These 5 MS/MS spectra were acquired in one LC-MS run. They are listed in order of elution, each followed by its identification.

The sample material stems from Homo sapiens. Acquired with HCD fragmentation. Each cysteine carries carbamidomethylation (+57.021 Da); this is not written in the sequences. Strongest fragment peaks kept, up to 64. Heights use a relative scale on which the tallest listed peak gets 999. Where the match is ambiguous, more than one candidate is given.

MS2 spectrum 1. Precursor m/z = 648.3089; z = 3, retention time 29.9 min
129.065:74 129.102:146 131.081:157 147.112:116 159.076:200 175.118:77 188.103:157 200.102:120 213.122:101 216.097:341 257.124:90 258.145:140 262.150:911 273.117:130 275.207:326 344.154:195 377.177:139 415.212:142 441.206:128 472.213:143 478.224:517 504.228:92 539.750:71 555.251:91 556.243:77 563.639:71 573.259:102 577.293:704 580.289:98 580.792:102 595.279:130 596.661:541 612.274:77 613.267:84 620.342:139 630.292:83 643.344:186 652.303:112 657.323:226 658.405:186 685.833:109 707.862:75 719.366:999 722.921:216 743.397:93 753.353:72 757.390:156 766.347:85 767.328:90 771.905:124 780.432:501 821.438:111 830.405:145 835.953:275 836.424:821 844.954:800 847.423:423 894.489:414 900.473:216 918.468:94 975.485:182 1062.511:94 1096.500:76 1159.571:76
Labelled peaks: 175.118 -> y1 +R, 262.150 -> y2 +S, 377.177 -> y3 +D, 478.224 -> y4 +T, 577.293 -> y5 +V, 719.366 -> y7 +AA, 847.423 -> y8 +Q, 918.468 -> y9 +A, 975.485 -> y10 +G, 1062.511 -> y11 +S, 1159.571 -> y12 +P, 580.289 -> y12^2, 657.323 -> y14^2 +PG, 685.833 -> y15^2 +G, 216.097 -> b2 +NT, 273.117 -> b3 +G, 344.154 -> b4 +A, 472.213 -> b5 +Q, 573.259 -> b6 +T, 1096.500 -> b13, 830.405 -> y8-NH3, 415.212 -> y8-H2O^2, 555.251 -> b6-H2O, 612.274 -> b7-H2O, 766.347 -> b9-H2O, 767.328 -> b9-NH3, 188.103 -> a2, 129.065 -> int. GA, 131.081 -> int. TG-CO, 159.076 -> int. TG, 200.102 -> int. AQ, 257.124 -> int. GAQ, 441.206 -> int. PSGAQ, 580.792 -> y12^2+i
Sequences that fit:
  NTGAQTGPGPSGAQAAVTDSR [very high]
Elemental formula: C77H127N27O32 | Taxon: Homo sapiens

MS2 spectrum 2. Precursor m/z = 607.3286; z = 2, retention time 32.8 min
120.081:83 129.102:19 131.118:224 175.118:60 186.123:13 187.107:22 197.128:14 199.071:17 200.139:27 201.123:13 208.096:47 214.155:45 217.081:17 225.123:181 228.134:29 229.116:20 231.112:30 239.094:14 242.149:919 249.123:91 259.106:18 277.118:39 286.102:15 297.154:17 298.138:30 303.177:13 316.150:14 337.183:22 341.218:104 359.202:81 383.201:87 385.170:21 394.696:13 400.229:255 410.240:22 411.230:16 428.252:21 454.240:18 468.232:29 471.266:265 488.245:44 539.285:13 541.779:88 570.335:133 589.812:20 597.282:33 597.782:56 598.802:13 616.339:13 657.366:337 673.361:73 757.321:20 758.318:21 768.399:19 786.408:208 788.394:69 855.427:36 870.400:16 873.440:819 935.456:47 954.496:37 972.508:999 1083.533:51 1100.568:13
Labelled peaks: 175.118 -> y1 +R, 303.177 -> y3 +GA, 400.229 -> y4 +P, 471.266 -> y5 +A, 570.335 -> y6 +V, 657.366 -> y7 +S, 786.408 -> y8 +E, 873.440 -> y9 +S, 972.508 -> y10 +V, 1100.568 -> y11 +Q, 242.149 -> b2 +LQ, 341.218 -> b3 +V, 428.252 -> b4 +S, 383.201 -> y4-NH3, 454.240 -> y5-NH3, 768.399 -> y8-H2O, 855.427 -> y9-H2O, 954.496 -> y10-H2O, 1083.533 -> y11-NH3, 541.779 -> y11-H2O^2, 225.123 -> b2-NH3, 410.240 -> b4-H2O, 539.285 -> b5-H2O, 214.155 -> a2, 187.107 -> int. VS, 199.071 -> int. SE-H2O, 200.139 -> int. QV-CO, 217.081 -> int. SE, 228.134 -> int. QV, 297.154 -> int. APGA, 298.138 -> int. VSE-H2O, 316.150 -> int. VSE
Sequences that fit:
  LQVSESVAPGAR [very high]
Elemental formula: C51H88N16O18 | Taxon: Homo sapiens

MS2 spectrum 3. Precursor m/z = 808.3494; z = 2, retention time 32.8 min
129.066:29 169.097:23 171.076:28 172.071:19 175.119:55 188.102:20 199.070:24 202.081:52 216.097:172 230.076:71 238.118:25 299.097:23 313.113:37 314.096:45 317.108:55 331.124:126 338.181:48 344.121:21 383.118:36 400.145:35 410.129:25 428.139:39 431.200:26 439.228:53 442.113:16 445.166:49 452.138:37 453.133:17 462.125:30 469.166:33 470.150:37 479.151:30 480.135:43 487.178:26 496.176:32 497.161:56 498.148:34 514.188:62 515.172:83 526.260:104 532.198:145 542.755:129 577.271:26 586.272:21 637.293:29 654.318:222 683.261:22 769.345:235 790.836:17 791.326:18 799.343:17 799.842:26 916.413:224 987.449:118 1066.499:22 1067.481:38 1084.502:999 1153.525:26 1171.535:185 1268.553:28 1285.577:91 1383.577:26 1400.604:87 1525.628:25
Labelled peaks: 175.119 -> y1 +R, 338.181 -> y2 +Y, 439.228 -> y3 +T, 526.260 -> y4 +S, 654.318 -> y5 +Q, 769.345 -> y6 +D, 916.413 -> y7 +F, 987.449 -> y8 +A, 1084.502 -> y9 +P, 542.755 -> y9^2, 1171.535 -> y10 +S, 586.272 -> y10^2, 1285.577 -> y11 +N, 1400.604 -> y12 +D, 216.097 -> b2 +TN, 331.124 -> b3 +D, 445.166 -> b4 +N, 532.198 -> b5 +S, 637.293 -> y5-NH3, 1066.499 -> y9-H2O, 1067.481 -> y9-NH3, 1153.525 -> y10-H2O, 577.271 -> y10-H2O^2, 1268.553 -> y11-NH3, 1383.577 -> y12-NH3, 199.070 -> b2-NH3, 313.113 -> b3-H2O, 314.096 -> b3-NH3, 428.139 -> b4-NH3, 514.188 -> b5-H2O, 515.172 -> b5-NH3, 683.261 -> b7-NH3, 188.102 -> a2, 799.343 -> precursor-H2O^2, 799.842 -> precursor-NH3^2, 169.097 -> int. PA, 202.081 -> int. NS, 230.076 -> int. ND, 299.097 -> int. DNS-H2O, 317.108 -> int. DNS, 344.121 -> int. NDN
Sequences that fit:
  TNDNSPAFDQSTYR [very high]
Elemental formula: C67H98N20O27 | Taxon: Homo sapiens

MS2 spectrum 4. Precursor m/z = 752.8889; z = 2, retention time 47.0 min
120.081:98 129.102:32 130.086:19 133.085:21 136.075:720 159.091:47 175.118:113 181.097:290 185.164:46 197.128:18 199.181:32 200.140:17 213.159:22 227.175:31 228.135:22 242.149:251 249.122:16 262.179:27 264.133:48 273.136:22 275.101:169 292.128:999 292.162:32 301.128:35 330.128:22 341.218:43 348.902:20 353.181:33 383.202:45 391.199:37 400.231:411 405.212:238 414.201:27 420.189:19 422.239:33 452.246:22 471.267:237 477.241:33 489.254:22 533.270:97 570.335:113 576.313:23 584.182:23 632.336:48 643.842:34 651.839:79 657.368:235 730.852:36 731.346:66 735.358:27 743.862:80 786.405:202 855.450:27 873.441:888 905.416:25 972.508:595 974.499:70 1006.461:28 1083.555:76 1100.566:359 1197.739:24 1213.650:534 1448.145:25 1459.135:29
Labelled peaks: 175.118 -> y1 +R, 400.231 -> y4 +PGA, 471.267 -> y5 +A, 570.335 -> y6 +V, 657.368 -> y7 +S, 786.405 -> y8 +E, 873.441 -> y9 +S, 972.508 -> y10 +V, 1100.566 -> y11 +Q, 1213.650 -> y12 +L, 292.128 -> b2 +YQ, 405.212 -> b3 +L, 533.270 -> b4 +Q, 632.336 -> b5 +V, 383.202 -> y4-NH3, 275.101 -> b2-NH3, 264.133 -> a2, 200.140 -> int. QV-CO, 228.135 -> int. QV, 242.149 -> int. QL, 341.218 -> int. LQV, 136.075 -> imm(Y)
Sequences that fit:
  YQLQVSESVAPGAR [very high]
Elemental formula: C65H105N19O22 | Taxon: Homo sapiens

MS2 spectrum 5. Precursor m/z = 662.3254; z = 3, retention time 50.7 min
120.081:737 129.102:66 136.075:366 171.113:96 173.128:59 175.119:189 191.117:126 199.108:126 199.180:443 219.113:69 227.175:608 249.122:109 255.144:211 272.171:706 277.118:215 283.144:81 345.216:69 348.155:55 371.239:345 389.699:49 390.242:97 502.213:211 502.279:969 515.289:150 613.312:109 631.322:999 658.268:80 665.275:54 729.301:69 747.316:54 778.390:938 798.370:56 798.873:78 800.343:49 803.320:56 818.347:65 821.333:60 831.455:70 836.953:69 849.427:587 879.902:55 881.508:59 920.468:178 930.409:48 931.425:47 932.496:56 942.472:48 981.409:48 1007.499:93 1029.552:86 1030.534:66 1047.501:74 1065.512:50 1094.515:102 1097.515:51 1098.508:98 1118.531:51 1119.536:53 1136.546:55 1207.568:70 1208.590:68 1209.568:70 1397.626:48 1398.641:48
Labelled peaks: 175.119 -> y1 +R, 272.171 -> y2 +P, 371.239 -> y3 +V, 502.279 -> y4 +M, 631.322 -> y5 +E, 778.390 -> y6 +F, 389.699 -> y6^2, 849.427 -> y7 +A, 920.468 -> y8 +A, 1007.499 -> y9 +S, 1397.626 -> y13, 798.370 -> y15^2 +PT, 879.902 -> y16^2 +Y, 227.175 -> b2 +IL, 390.242 -> b3 +Y, 1065.512 -> b10, 1136.546 -> b11 +A, 255.144 -> y2-NH3, 613.312 -> y5-H2O, 1047.501 -> b10-H2O, 1118.531 -> b11-H2O, 199.180 -> a2, 171.113 -> int. PT-CO, 191.117 -> int. AF-CO, 199.108 -> int. PT, 219.113 -> int. AF, 249.122 -> int. FE-CO, 277.118 -> int. FE, 348.155 -> int. AFE, 502.213 -> int. PTSTN[Deamidated], 120.081 -> imm(F), 136.075 -> imm(Y), 798.873 -> y15^2+i, 1119.536 -> b11-H2O+i, 1398.641 -> y13+i
Sequences that fit:
  ILYPTSTN[Deamidated]SSAAFEMVPR [very high]
Elemental formula: C88H137N21O29S | Taxon: Homo sapiens